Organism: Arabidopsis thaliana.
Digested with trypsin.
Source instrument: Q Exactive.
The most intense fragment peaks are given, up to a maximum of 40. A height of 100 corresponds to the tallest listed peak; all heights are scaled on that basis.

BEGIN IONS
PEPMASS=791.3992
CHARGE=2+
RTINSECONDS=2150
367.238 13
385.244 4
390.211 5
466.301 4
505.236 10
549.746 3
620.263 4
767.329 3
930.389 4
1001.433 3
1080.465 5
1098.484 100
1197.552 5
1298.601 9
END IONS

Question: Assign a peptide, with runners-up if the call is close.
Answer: AVITVPAYFN[Deamidated]DSQR (very strong, 99%)

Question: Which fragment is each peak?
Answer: 1098.484 y(9), 505.236 y(4), 1298.601 y(11), 1197.552 y(10), 390.211 y(3), 1080.465 y(9)-H2O, 620.263 y(5), 385.244 b(4), 466.301 b(5)-H2O, 930.389 y(7), 1001.433 y(8), 549.746 y(9)²⁺, 767.329 y(6)